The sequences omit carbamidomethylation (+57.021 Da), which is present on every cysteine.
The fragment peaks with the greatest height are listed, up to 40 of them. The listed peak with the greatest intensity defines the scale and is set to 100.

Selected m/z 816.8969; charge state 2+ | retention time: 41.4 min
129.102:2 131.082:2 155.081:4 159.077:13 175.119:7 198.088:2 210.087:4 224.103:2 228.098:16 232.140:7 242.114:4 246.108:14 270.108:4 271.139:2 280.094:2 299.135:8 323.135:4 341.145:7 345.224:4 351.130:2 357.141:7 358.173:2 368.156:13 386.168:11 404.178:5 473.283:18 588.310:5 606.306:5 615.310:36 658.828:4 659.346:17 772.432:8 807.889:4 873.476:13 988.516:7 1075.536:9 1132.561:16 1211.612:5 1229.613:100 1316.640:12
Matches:
1) TGSASPGSDTLADQLGR - 0.99
PTMs: none
Chemical formula: C65H109N21O28
Bond coverage: 14 of 16
From protein: Protein kinase domain-containing protein (PANT1444_LOCUS2288, A0A7S0E308)
Location: 4-20
Protein's organism: Phaeocystis antarctica
Precursor neutral mass: 1631.779 Da
Order not fixed by the main ion series: T1-G2, S8-D9
Peak identities:
175.119  y1
232.140  y2
345.224  y3
473.283  y4
588.310  y5
659.346  y6
772.432  y7
873.476  y8
1075.536  y10
1132.561  y11
1229.613  y12
615.310  y12++
1316.640  y13
658.828  y13++
159.077  b2
246.108  b3
404.178  b5
1211.612  y12-H2O
606.306  y12-H2O++
228.098  b3-H2O
299.135  b4-H2O
386.168  b5-H2O
131.082  a2
807.889  precursor-H2O++
155.081  PG internal
224.103  SPG-H2O internal
242.114  SPG internal
357.141  PGSD internal

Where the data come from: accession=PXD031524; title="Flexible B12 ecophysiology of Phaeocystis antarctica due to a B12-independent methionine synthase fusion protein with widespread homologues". The specimen is from Phaeocystis antarctica. The proteins were cleaved with trypsin. Acquisition instrument: Q Exactive.